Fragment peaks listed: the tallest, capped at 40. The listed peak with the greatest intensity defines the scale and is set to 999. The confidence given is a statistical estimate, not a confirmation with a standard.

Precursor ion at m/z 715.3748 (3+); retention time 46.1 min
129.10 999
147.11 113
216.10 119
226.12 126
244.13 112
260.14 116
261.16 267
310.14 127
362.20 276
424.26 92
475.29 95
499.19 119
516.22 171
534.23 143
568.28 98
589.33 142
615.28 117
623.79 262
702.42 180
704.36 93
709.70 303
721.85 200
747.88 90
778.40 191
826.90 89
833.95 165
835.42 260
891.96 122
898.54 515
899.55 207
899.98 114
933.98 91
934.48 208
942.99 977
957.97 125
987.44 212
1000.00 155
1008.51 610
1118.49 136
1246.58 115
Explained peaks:
- y1+, 147.11
- y2+, 261.16
- y3+, 362.20
- y4+, 475.29
- y5+, 589.33
- y6+, 702.42
- y8+, 898.54
- y15++, 833.95
- y17++, 942.99
- y18++, 1008.51
- b2+, 260.14
- b11+, 1246.58
- b11++, 623.79
- b13++, 721.85
- b14++, 778.40
- b15++, 835.42
- b16++, 891.96
- y1-H2O+, 129.10
- y2-NH3+, 244.13
- y17-NH3++, 934.48
- y18-NH3++, 1000.00
- b9-NH3+, 987.44
- b11-NH3++, 615.28
- b15-NH3++, 826.90
- precursor-NH3+++, 709.70
- TN internal, 216.10
- QP internal, 226.12
- PVLN internal, 424.26
Top candidate: KMSMANRGQNQPVLNITNK - 99%
Formula: C88H154N30O28S2
Calculated mass: 2143.0990 Da
Precursor error: +1.7 ppm
Explained intensity: 82%
Backbone bonds with an ion: 10 of 18
Protein: Carbamoyl-phosphate synthase [ammonia], mitochondrial (CPS1, P31327)
Observed mass: 2143.103 Da

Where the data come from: The analysed material came from Homo sapiens. Sample details: extract: HLA-I bound peptides (immunoprecipitation). Which protease was used? None; the peptides were measured undigested. Data were collected with HCD fragmentation on Orbitrap Fusion Lumos.